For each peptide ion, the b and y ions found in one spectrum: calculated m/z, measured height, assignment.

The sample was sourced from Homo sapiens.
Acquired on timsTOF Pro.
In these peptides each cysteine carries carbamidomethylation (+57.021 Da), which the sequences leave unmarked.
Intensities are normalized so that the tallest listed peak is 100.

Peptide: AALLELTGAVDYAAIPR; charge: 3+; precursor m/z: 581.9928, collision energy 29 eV
498.292:60[b5]  527.330:52[y5]  690.393:21[y6]  769.445:100[b8]  805.420:62[y7]  904.489:36[y8]

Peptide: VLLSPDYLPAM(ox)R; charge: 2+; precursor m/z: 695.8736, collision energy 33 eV
213.160:19[b2]  326.244:18[b3]  413.276:28[b4]  490.244:100[y4]  603.328:31[y5]  625.356:12[b6]  766.392:28[y6]  788.419:21[b7]
881.419:18[y7]  978.471:38[y8]  1065.503:15[y9]  1178.587:19[y10]

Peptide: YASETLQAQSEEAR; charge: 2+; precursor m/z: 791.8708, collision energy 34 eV
235.108:40[b2]  246.156:21[y2]  322.140:62[b3]  375.199:57[y3]  451.182:34[b4]  504.241:12[y4]  552.230:53[b5]  591.273:40[y5]
665.314:18[b6]  719.332:42[y6]  790.369:53[y7]  793.373:100[b7]  864.410:17[b8]  918.428:22[y8]  992.468:26[b9]  1031.512:15[y9]
1132.559:35[y10]  1261.602:4[y11]  1348.634:20[y12]

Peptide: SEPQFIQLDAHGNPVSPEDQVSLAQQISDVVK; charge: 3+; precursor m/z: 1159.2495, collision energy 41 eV
442.193:49[b4]  547.309:50[y5]  589.262:28[b5]  660.393:48[y6]  702.346:95[b6]  830.404:49[b7]  860.918:88[b16++]  878.460:100[y16++]
1286.731:60[y12]

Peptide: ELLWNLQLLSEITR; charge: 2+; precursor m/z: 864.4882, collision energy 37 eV
243.134:62[b2]  356.218:72[b3]  389.251:73[y3]  518.293:45[y4]  542.297:32[b4]  605.325:82[y5]  656.340:92[b5]  718.409:88[y6]
769.424:100[b6]  831.493:63[y7]  897.483:38[b7]  959.552:62[y8]  1010.567:43[b8]  1072.636:68[y9]  1123.651:39[b9]  1186.679:28[y10]
1210.683:46[b10]  1372.758:55[y11]  1485.842:72[y12]

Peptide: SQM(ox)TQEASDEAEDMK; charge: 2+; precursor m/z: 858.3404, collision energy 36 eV
393.180:73[y3]  592.240:100[b5]  721.282:62[b6]  722.303:52[y6]  792.319:90[b7]  879.351:52[b8]  924.362:55[y8]  995.399:20[y9]
1252.500:34[y11]  1353.547:86[y12]

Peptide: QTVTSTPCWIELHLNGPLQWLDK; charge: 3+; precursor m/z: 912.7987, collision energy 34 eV
230.114:92[b2]  430.230:54[b4]  478.764:52[y8++]  517.262:69[b5]  561.303:56[y4]  660.857:100[y11++]  777.375:52[b13++]  781.920:46[y13++]
931.502:44[y15++]  1060.043:99[y17++]  1070.563:71[y9]  1088.546:68[b19++]  1154.083:32[y19++]  1204.607:51[y20++]

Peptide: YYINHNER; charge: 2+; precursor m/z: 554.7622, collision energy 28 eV
327.134:52[b2]  418.204:48[y3]  555.263:100[y4]  669.306:28[y5]  782.390:44[y6]